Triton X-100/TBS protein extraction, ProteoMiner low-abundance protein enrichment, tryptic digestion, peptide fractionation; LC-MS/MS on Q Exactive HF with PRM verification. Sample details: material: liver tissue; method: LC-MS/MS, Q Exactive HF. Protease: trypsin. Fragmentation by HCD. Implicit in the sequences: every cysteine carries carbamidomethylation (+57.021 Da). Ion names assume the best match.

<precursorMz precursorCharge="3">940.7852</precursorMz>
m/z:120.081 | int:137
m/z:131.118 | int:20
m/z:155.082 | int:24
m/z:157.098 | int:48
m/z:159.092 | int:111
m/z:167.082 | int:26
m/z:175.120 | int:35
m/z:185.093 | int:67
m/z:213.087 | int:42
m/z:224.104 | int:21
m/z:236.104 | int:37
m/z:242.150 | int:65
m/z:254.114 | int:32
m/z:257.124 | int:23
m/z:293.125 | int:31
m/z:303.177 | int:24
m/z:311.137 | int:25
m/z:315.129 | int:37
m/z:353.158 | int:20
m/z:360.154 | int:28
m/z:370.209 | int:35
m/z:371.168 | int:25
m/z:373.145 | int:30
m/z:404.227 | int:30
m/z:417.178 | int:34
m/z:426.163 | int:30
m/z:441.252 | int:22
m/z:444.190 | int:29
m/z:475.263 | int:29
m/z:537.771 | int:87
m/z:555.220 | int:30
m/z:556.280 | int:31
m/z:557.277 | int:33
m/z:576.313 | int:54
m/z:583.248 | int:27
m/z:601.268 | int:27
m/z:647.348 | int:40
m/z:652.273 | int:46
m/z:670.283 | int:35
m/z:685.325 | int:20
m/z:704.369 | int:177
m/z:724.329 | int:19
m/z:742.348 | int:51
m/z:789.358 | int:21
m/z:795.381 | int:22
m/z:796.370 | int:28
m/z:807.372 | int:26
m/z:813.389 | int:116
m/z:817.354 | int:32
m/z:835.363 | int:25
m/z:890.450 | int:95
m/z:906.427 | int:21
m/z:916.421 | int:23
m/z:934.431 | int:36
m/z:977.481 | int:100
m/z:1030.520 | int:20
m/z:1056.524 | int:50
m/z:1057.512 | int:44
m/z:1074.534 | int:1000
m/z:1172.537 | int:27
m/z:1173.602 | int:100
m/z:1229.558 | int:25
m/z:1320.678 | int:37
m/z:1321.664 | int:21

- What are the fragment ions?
  1074.53: y11
704.37: y8
120.08: immonium F
813.39: b7
159.09: immonium W
977.48: y10
1173.60: y12
890.45: y9
537.77: y11^2+
185.09: int PS
242.15: b2
576.31: y6
742.35: b6
1056.52: y11-H2O
157.10: int PS-CO
1057.51: y11-NH3
213.09: int PD
647.35: y7
315.13: int QAD
1320.68: y13
370.21: b3
175.12: y1
417.18: int PDFG
404.23: y4
475.26: y5
444.19: int ADWA
796.37: b7-NH3
360.15: int PDF
1172.54: b10
167.08: int PS-H2O
1229.56: b11
303.18: y3
155.08: int GP
257.12: int QQ
795.38: b7-H2O

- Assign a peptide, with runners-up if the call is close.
  LQQADWAPDFGPSSFVPSWGATATGAR (99%)

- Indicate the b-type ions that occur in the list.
  b2, b3, b6, b7, b10 and b11.

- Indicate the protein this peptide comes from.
  Formimidoyltransferase-cyclodeaminase (FTCD, O95954), residues 153 to 179.

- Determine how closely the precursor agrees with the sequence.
  Theoretical m/z 940.7841; mass error +1.2 ppm.

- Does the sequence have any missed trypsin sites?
  Zero missed sites.